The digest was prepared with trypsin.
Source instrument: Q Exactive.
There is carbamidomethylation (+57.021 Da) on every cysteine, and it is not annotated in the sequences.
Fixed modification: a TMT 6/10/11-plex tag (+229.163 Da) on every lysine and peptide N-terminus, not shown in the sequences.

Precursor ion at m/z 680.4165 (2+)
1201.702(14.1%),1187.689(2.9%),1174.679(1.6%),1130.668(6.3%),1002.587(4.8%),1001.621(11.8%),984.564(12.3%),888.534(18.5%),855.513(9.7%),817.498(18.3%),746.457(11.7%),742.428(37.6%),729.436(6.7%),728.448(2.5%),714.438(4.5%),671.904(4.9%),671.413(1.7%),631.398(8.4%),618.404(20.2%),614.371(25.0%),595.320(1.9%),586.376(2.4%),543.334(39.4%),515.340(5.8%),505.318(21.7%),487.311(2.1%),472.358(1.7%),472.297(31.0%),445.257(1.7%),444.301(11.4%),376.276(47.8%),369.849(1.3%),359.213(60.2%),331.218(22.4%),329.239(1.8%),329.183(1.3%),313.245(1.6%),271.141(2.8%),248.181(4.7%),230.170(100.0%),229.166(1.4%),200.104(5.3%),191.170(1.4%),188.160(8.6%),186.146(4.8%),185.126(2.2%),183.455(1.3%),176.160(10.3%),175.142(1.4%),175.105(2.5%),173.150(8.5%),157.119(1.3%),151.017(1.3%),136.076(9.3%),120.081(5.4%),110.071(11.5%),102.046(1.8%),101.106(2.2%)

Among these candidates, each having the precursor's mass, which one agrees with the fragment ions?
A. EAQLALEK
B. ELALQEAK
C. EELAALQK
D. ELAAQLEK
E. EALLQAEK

D: ELAAQLEK. b and y ions matched: 8 for A, 8 for B, 4 for C, 14 for D and 8 for E.

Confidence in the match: almost certain
Peak identities: AQ internal 200.104 | intact tag 230.170 | AAQ internal 271.141 | a1 331.218 | b1 359.213 | y1 376.276 | a2 444.301 | b2 472.297 | y2-18 487.311 | y2 505.318 | a3 515.340 | b3 543.334 | a4 586.376 | b4 614.371 | y3 618.404 | precursor-18(2+) 671.413 | precursor-17(2+) 671.904 | a5 714.438 | y4-18 728.448 | y4-17 729.436 | b5 742.428 | y4 746.457 | y5 817.498 | b6 855.513 | y6 888.534 | b7 984.564 | y7 1001.621